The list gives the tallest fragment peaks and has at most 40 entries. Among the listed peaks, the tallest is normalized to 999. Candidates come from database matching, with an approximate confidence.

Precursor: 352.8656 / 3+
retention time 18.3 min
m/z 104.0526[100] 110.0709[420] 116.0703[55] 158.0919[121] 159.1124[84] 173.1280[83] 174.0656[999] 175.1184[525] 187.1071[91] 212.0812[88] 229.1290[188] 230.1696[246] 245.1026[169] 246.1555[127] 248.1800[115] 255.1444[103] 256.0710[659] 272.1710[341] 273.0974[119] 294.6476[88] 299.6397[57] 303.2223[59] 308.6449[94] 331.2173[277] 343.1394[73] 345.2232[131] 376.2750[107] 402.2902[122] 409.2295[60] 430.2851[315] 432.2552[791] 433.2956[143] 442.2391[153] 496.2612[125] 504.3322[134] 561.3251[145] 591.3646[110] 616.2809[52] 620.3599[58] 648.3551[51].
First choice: [+229.1629]-TVMSHPR
Confidence: 99%
Modified residues: a TMT 6/10/11-plex tag on the N-terminus
Chemical formula: C42[13C]4H78N13[15N]O12S
Calculated mass: 1055.5749 Da
Precursor error: +0.1 ppm
Matched intensity: 39%
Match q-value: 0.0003
Protein match: Clustered mitochondria protein homolog (CLUH, A0ABI8AGX8)
Position in protein: 705-711
Taxon: Felis catus
Order not shown by the fragments: none
Marked peaks:
ion	m/z
immonium M	104.0526
immonium H	110.0709
y1-NH3	158.0919
y1	175.1184
tag ion	230.1696
y2-NH3	255.1444
y2	272.1710
a1	303.2223
b1	331.2173
a2	402.2902
y3	409.2295
b2	430.2851
y4	496.2612
b3	561.3251
a4	620.3599
b4	648.3551

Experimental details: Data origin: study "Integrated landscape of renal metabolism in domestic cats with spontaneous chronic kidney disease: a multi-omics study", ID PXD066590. The sample under study is from Felis catus. Recorded for this sample: material: kidney cortex. Digestion of the proteins employed trypsin. The mass spectrometer was Orbitrap Fusion Lumos.